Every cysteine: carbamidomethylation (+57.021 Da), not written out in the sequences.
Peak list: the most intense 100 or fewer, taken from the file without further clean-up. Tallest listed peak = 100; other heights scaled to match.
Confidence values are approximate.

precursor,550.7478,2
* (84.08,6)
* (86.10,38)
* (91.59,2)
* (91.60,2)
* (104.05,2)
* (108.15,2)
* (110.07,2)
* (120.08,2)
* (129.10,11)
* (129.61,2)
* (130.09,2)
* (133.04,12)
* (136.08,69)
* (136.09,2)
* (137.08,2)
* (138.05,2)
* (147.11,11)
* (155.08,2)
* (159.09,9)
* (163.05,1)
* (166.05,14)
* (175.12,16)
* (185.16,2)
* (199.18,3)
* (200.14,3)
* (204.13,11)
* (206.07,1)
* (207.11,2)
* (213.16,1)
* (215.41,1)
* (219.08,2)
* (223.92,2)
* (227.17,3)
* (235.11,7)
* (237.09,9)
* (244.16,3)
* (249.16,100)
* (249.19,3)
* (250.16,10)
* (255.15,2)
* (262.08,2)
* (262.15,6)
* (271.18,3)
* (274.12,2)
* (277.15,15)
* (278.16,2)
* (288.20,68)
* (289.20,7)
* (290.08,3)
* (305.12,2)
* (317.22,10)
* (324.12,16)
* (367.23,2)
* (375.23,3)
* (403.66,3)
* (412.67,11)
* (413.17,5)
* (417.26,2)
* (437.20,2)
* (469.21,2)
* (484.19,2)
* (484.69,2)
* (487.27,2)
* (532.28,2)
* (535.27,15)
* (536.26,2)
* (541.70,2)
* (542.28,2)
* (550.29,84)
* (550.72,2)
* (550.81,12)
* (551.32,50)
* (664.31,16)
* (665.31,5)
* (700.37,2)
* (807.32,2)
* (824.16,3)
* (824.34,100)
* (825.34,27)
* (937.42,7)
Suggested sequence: YICECISR 99%
Modifications: only the fixed ones
Share of listed intensity explained: 54%
Bonds covered: 7 of 7
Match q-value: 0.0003
From protein: Phosphotransferase (PSYICH_LOCUS10601, A0A9P0GGU0)
Species: Psylliodes chrysocephalus
Stretches of unproven order: none
Annotated peaks:
y1	175.12
y2	262.15
y3	375.23
y4	535.27
y5	664.31
y6	824.34
y6^2+	412.67
y7	937.42
y7^2+	469.21
b2	277.15
y6-NH3	807.32
y6-H2O^2+	403.66
a2	249.16
int. CE-CO	262.08
int. IC	274.12
int. CE	290.08
immonium L/I	86.10
immonium C(cam)	133.04
immonium Y	136.08
immonium Y iso1	137.08
a2 iso1	250.16
b2 iso1	278.16
y6^2+ iso1	413.17
y5 iso1	665.31
y6 iso1	825.34

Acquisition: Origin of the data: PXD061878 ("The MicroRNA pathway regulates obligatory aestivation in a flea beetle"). Material from Psylliodes chrysocephalus was analysed. The sample: material: whole body, adult females (pool of 4). Enzymatic digestion was performed using trypsin. The measurements used Q Exactive as the mass spectrometer and HCD for fragmentation.